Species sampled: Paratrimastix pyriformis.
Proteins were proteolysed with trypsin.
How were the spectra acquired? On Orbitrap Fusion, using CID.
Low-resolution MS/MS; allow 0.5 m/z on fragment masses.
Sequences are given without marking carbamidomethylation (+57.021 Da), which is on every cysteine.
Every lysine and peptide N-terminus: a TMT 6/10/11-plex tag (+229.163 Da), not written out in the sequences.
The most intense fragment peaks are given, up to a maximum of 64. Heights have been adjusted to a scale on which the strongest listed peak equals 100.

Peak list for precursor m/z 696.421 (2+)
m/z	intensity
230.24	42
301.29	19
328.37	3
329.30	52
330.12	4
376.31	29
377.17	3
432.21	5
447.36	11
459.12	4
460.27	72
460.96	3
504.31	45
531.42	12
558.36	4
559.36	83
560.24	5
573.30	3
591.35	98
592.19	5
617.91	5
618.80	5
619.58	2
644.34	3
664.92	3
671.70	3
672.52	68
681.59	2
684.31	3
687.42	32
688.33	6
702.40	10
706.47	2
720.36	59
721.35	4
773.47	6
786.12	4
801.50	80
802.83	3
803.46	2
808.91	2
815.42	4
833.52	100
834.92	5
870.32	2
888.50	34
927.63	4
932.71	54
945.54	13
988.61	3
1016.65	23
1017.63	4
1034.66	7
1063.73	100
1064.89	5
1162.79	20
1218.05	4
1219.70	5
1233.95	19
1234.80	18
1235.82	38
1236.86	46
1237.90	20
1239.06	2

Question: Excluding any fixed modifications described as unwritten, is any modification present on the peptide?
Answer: No, none to report.

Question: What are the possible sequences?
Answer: VMVLESGAK 0.99

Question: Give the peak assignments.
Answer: y(1) = 376.31; y(2) = 447.36; y(3) = 504.31; y(4) = 591.35; y(5) = 720.36; y(6) = 833.52; y(7) = 932.71; y(8) = 1063.73; b(1) = 329.30; b(2) = 460.27; b(3) = 559.36; b(4) = 672.52; b(5) = 801.50; b(6) = 888.50; b(7) = 945.54; b(8) = 1016.65; y(4)-H2O = 573.30; y(5)-H2O = 702.40; y(6)-H2O = 815.42; b(7)-H2O = 927.63; a(1) = 301.29; a(2) = 432.21; a(3) = 531.42; a(5) = 773.47; a(8) = 988.61; p-H2O^2 = 687.42; y(1) 13C = 377.17; b(3) 13C = 560.24; y(4) 13C = 592.19; y(5) 13C = 721.35; b(8) 13C = 1017.63; y(8) 13C = 1064.89

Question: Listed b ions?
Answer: b1, b2, b3, b4, b5, b6, b7 and b8.

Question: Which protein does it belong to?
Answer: Acyl-CoA synthetase (PAPYR_4350, A0ABQ8UNM6), residues 772 to 780.

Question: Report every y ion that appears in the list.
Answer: y1, y2, y3, y4, y5, y6, y7 and y8.